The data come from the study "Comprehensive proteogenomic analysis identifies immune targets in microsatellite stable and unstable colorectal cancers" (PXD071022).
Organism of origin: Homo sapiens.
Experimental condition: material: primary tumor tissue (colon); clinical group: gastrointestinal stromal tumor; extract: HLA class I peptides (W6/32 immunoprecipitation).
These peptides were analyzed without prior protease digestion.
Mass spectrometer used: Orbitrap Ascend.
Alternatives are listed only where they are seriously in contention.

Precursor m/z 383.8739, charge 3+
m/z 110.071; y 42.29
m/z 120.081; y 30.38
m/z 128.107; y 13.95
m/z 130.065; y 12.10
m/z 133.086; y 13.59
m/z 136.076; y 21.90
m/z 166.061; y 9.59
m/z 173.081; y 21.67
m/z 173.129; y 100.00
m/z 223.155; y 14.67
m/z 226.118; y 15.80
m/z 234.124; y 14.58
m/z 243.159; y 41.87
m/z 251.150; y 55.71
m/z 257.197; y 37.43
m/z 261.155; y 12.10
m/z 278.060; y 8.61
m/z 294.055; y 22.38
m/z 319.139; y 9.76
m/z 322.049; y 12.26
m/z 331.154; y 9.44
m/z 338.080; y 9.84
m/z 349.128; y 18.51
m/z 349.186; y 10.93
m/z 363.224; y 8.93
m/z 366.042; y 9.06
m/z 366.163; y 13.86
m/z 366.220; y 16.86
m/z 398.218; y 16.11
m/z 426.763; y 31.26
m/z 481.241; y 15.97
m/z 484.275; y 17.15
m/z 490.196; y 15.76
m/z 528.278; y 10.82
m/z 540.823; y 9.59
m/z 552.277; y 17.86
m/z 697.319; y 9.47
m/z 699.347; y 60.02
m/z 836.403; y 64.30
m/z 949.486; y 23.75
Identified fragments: 261.155 -> y2+ +NK | 481.241 -> y4+ +GY | 552.277 -> y5+ +A | 699.347 -> y6+ +F | 836.403 -> y7+ +H | 949.486 -> y8+ +L | 173.129 -> a2+ | 223.155 -> internal LH-CO | 251.150 -> internal LH | 398.218 -> internal LHF | 110.071 -> imm. H | 120.081 -> imm. F | 136.076 -> imm. Y
Leading candidate: SILHFAGYNK
Confidence: 99%
PTMs: none | Chemical formula: C54H80N14O14 | Calculated monoisotopic mass: 1148.5978 Da | Precursor error: +1.8 ppm | Share of listed intensity explained: 53% | Backbone bonds with an ion: 6 of 9 | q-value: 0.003 | From protein: Phosphatidylinositol 4-kinase alpha (PI4KA, P42356) | Protein's organism: Homo sapiens | Residues the ladder does not order: S1-I2, G7-Y8, N9-K10